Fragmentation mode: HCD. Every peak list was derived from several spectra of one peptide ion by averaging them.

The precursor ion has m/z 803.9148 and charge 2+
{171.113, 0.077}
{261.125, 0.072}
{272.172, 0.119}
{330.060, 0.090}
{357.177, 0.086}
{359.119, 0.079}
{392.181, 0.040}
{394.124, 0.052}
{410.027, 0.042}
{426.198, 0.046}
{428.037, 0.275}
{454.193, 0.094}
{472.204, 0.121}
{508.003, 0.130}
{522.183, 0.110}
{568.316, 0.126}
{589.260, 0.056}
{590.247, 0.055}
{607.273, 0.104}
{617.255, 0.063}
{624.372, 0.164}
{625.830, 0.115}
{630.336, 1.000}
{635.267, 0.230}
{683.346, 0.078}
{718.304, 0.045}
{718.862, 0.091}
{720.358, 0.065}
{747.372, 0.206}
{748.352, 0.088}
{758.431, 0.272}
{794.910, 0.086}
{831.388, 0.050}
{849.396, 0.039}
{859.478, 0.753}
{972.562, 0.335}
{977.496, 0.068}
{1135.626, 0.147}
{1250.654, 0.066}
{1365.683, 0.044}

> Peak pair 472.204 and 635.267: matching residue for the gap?
For a gap of 163.063, the match is tyrosine (Y), with residue mass 163.063.

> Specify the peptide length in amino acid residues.
Residue count: 14.

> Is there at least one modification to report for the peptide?
None to report.

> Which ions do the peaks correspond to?
171.113 b2
272.172 y2
357.177 b4
359.119 internal GADD
392.181 internal DYI
394.124 internal DDY
454.193 b5-H2O
472.204 b5
568.316 y9++
607.273 a6
617.255 b6-H2O
625.830 y10++
630.336 y5
635.267 b6
683.346 y11++
718.862 y12++
720.358 a7
747.372 y13++
748.352 b7
758.431 y6
794.910 prec-H2O++
831.388 b8-H2O
849.396 b8
859.478 y7
972.562 y8
977.496 b9
1135.626 y9
1250.654 y10
1365.683 y11

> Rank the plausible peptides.
IGADDYITKPFNPR
Probability correct: 99%

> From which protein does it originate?
Aerobic respiration control protein ArcA (arcA, P0A9Q1), residues 95 to 108.